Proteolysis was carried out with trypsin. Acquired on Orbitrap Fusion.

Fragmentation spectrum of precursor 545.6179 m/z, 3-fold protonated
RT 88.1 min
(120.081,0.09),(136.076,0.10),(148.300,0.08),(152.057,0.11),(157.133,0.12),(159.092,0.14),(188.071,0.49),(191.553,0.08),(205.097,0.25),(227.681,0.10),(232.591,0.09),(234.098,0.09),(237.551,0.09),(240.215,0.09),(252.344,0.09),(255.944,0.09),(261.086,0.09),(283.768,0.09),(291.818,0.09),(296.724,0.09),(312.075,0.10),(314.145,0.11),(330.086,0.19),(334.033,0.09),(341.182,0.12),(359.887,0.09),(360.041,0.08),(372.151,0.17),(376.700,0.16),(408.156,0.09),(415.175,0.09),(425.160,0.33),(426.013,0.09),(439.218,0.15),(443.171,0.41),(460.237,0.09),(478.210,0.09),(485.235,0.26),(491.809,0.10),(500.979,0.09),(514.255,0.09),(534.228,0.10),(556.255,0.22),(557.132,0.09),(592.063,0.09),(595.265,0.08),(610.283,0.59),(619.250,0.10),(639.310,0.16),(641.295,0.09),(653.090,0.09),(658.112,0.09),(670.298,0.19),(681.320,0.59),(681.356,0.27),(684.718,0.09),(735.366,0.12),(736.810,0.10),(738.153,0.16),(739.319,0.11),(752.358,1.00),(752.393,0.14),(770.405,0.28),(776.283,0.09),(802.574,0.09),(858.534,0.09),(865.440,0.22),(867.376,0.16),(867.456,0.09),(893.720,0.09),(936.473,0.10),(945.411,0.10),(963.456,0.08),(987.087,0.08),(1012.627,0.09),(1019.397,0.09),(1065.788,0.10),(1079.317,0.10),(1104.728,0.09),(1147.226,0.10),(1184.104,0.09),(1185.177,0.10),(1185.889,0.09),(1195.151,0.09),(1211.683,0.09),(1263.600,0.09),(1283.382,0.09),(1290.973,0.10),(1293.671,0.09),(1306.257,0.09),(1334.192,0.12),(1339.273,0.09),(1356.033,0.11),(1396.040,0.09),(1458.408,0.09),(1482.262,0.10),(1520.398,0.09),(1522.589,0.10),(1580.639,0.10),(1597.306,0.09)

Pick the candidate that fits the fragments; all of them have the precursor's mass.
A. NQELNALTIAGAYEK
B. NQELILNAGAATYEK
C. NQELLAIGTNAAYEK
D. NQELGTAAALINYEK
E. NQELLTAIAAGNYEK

Option: E; peptide: NQELLTAIAAGNYEK. Matching b and y ions: 3 for A, 3 for B, 3 for C, 3 for D and 9 for E.

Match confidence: near certain, 99%
Peak annotations: {"y7+": 752.358, "y6+": 681.320, "y5+": 610.283, "b7+": 770.405, "b6-H2O+": 681.356, "b4+": 485.235, "y8+": 865.440, "b3+": 372.151, "y3+": 439.218, "b7-H2O+": 752.393, "internal AAGN": 314.145, "y9+": 936.473, "imm Y": 136.076}